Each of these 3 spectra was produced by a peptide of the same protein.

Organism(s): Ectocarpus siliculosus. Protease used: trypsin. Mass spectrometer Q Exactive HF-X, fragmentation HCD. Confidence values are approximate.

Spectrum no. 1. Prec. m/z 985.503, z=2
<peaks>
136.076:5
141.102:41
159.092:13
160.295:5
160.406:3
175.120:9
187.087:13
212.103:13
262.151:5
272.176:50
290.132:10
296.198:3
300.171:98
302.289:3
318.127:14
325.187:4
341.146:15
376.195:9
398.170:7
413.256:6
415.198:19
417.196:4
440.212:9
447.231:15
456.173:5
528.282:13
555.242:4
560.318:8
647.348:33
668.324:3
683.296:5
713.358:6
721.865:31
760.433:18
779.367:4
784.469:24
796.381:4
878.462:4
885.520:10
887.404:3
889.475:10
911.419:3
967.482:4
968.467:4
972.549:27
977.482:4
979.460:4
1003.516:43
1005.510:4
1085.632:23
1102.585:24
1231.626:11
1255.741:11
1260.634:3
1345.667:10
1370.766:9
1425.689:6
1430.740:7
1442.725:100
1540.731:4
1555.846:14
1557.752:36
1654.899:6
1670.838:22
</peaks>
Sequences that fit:
1. IWLDPNEVNEISLANSR	confident
Peak identities: {"175.120": "y1", "262.151": "y2", "376.195": "y3", "447.231": "y4", "560.318": "y5", "647.348": "y6", "760.433": "y7", "889.475": "y8", "1003.516": "y9", "1102.585": "y10", "1231.626": "y11", "1345.667": "y12", "1442.725": "y13", "721.865": "y13(2+)", "1557.752": "y14", "1670.838": "y15", "300.171": "b2", "413.256": "b3", "528.282": "b4", "967.482": "b8", "1425.689": "y13-NH3", "713.358": "y13-NH3(2+)", "1540.731": "y14-NH3", "272.176": "a2", "212.103": "internal PN", "341.146": "internal PNE", "415.198": "internal WLD", "440.212": "internal LDPN", "456.173": "internal DPNE", "683.296": "internal PNEVNE", "159.092": "Imm-W"}

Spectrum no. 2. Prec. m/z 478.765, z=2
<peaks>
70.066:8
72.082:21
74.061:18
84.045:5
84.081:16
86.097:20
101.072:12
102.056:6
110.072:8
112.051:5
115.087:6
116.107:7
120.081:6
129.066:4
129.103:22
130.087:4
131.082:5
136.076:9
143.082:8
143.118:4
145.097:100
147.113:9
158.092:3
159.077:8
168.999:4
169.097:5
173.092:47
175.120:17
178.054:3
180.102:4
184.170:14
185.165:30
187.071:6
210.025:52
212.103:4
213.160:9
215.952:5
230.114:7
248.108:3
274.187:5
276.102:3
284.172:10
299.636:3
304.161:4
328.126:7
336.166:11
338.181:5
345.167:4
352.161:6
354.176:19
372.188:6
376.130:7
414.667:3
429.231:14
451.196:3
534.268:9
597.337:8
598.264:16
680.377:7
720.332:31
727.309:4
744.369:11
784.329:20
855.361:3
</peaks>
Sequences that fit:
1. VLM[Oxidation]EAIHK	confident
Peak identities: {"147.113": "y1", "284.172": "y2", "597.337": "y5", "744.369": "y6", "429.231": "y7(2+)", "213.160": "b2", "129.103": "y1-H2O", "130.087": "y1-NH3", "680.377": "y6-CH4SO", "185.165": "a2", "72.082": "Imm-V", "84.045": "Imm-E-H2O", "84.081": "Imm-K-NH3", "86.097": "Imm-L/I", "102.056": "Imm-E", "110.072": "Imm-H"}

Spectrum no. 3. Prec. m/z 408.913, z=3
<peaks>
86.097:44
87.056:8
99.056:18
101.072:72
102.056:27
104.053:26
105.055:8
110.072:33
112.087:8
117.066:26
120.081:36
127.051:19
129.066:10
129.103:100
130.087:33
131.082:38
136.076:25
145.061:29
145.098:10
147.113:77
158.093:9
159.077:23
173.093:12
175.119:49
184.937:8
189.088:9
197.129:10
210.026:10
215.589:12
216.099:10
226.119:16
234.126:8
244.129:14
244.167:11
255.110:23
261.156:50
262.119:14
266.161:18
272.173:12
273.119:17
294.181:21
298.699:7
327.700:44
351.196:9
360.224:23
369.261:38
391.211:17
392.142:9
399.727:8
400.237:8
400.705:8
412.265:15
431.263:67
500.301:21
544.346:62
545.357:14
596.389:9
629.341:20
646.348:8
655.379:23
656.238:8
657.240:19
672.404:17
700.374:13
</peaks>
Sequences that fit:
1. RVLMEAIHKK	confident
Peak identities: {"147.113": "y1", "412.265": "y3", "596.389": "y5", "298.699": "y5(2+)", "369.261": "b3", "500.301": "b4", "629.341": "b5", "700.374": "b6", "129.103": "y1-H2O", "130.087": "y1-NH3", "86.097": "Imm-L/I", "102.056": "Imm-E", "104.053": "Imm-M", "110.072": "Imm-H", "112.087": "Imm-R-NH3"}
Apparently also in the isolation window: GSQLAVNK (2+), giving b2 145.061, y2 261.156, b3 273.119, y3 360.224, y4 431.263, y5 544.346, y6 672.404

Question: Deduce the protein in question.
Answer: Ribosomal protein L19 (Esi_0024_0173, D8LJA8).

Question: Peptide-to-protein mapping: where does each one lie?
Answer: IWLDPNEVNEISLANSR (22-38), RVLMEAIHKK (136-145), VLMEAIHK (137-144).

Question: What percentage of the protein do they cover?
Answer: They account for 27 of the protein's 190 residues (14%).